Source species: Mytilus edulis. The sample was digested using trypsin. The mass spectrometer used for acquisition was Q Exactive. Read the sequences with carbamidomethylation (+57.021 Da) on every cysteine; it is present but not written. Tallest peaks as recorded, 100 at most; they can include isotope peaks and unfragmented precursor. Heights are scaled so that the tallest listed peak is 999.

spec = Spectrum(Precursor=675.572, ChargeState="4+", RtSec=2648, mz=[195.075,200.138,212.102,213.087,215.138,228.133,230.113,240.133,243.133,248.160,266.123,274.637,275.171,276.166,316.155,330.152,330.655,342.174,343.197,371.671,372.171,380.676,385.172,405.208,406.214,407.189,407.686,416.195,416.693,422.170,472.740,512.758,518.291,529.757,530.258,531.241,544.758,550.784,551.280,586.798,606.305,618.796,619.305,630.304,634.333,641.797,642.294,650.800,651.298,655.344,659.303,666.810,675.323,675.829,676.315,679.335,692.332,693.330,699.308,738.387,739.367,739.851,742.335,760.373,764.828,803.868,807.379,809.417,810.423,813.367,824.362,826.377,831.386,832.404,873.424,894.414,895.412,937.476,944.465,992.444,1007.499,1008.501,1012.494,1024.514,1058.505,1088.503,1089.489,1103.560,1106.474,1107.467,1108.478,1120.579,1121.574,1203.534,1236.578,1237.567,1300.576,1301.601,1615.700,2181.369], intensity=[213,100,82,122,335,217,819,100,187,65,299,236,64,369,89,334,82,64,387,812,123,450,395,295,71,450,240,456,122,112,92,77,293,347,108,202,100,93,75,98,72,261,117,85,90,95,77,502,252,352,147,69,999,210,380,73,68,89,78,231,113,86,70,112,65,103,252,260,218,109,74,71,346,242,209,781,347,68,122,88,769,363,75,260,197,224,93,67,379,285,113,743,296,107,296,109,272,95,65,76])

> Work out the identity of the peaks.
{"276.166": "y2 +TR", "405.208": "y3 +E", "518.291": "y4 +L", "655.344": "y5 +H", "873.424": "y7 +AM(+15.99)", "1088.503": "y9 +SQ", "544.758": "y9 2+", "1203.534": "y10 +D", "1300.576": "y11 +P", "650.800": "y11 2+", "266.123": "b2 +HQ", "531.241": "b4 +HQ", "659.303": "b5 +Q", "330.152": "b5 2+", "380.676": "b6 2+ +T", "831.386": "b7 +A", "416.195": "b7 2+", "944.465": "b8 +I", "472.740": "b8 2+", "1058.505": "b9 +N", "529.757": "b9 2+", "738.387": "y6-CH4SO", "809.417": "y7-CH4SO", "937.476": "y8-CH4SO", "1024.514": "y9-CH4SO", "512.758": "y9-CH4SO 2+", "618.796": "y11-CH4SO 2+", "641.797": "y11-H2O 2+", "699.308": "y12-NH3 2+", "385.172": "b3-H2O", "742.335": "b6-H2O", "371.671": "b6-H2O 2+", "813.367": "b7-H2O", "407.189": "b7-H2O 2+", "407.686": "b7-NH3 2+", "739.851": "b13-H2O 2+", "200.138": "IN-CO internal", "212.102": "NP internal", "213.087": "PD internal", "215.138": "LE-CO internal", "228.133": "IN internal", "230.113": "QT internal", "243.133": "LE internal", "342.174": "NLN internal", "330.655": "b5 2+ isotope", "372.171": "b6-H2O 2+ isotope", "406.214": "y3 isotope", "416.693": "b7 2+ isotope", "530.258": "b9 2+ isotope", "642.294": "y11-H2O 2+ isotope", "651.298": "y11 2+ isotope", "810.423": "y7-CH4SO isotope"}

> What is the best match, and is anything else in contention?
HQHQQTAINLNNPDSQAM(+15.99)HLETR, very strong, 99%

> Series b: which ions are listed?
b2, b4, b5, b6, b7, b8 and b9.

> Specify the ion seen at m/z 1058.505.
m/z 1058.505 is b9: the first 9 residues (HQHQQTAIN), charge 1+.

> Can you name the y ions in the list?
y2, y3, y4, y5, y7, y9, y10 and y11.